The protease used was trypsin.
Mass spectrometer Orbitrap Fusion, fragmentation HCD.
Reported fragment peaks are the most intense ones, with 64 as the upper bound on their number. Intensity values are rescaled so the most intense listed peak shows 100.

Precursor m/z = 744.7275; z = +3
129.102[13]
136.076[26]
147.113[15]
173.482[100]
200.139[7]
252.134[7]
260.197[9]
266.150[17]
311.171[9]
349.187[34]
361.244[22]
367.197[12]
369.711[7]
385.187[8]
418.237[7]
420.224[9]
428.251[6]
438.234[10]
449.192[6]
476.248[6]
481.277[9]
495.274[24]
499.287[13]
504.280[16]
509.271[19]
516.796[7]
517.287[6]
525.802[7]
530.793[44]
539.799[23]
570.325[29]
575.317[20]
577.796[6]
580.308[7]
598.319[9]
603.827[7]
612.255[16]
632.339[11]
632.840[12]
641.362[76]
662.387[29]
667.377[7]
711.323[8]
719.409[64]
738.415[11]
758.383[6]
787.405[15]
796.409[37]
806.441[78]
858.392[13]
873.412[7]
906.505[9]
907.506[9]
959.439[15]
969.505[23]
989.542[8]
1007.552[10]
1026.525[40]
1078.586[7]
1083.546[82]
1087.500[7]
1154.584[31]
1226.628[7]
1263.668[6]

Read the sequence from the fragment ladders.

Precursor (3+) at m/z 744.7275: neutral mass 2231.161 Da.

Here is the y series, read from the C-terminus and starting from water plus a proton (19.018):
y1 147.113: +128.095 = K
y2 260.197: +113.084 = L/I
y3 361.244: +101.047 = T
y(n) 662.387: +301.143 = an unassigned stretch
y(n) 719.409: +57.022 = G
y(n) 806.441: +87.032 = S
y(n) 969.505: +163.064 = Y
y(n) 1026.525: +57.020 = G
y(n) 1083.546: +57.021 = G
y(n) 1154.584: +71.038 = A
Final y -> MH+: 1077.58 = an unassigned stretch

b ladder as read from the N-terminus, with a proton (1.007) as the base:
b2 200.139: +199.132 = a gap that could be A + K
b4 428.251: +228.112 = a gap that could be D + L/I, or E + V, or M + P
b5 499.287: +71.036 = A
b6 570.325: +71.038 = A
b7 641.362: +71.037 = A
b8 738.415: +97.053 = P
b10 906.505: +168.090 = a gap that could be A + P
b11 1007.552: +101.047 = T
b12 1078.586: +71.034 = A
b(n) 1263.668: +185.082 = a gap that could be A + N, or G + Q

What the steps support is [199.132][228.112]AAAP[168.090]TAAGGYSG[301.143]TLK; they leave the rest open. I and L are not distinguished.

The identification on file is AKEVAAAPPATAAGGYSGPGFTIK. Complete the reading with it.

199.132 = AK (calculated 199.132)
228.112 = EV (calculated 228.111)
168.090 = PA (calculated 168.090)
301.143 = PGF (calculated 301.143)
Its calculated mass is 2231.159 Da, and the precursor gives 2231.161.

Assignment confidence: 99%
Annotated peaks: 147.113: y1, 260.197: y2, 361.244: y3, 662.387: y6, 719.409: y7, 806.441: y8, 969.505: y9, 1026.525: y10, 1083.546: y11, 1154.584: y12, 577.796: y12++, 796.409: y17++, 200.139: b2, 428.251: b4, 499.287: b5, 570.325: b6, 641.362: b7, 738.415: b8, 369.711: b8++, 418.237: b9++, 906.505: b10, 1007.552: b11, 504.280: b11++, 1078.586: b12, 539.799: b12++, 575.317: b13++, 603.827: b14++, 1263.668: b15, 632.339: b15++, 129.102: y1-H2O, 476.248: y9-H2O++, 787.405: y17-H2O++, 311.171: b3-H2O, 481.277: b5-H2O, 989.542: b11-H2O, 495.274: b11-H2O++, 530.793: b12-H2O++, 266.150: internal-APP, 367.197: internal-PPAT, 438.234: internal-PPATA, 509.271: internal-PPATAA, 136.076: immonium Y, 632.840: b15++ 13C, 907.506: b10 13C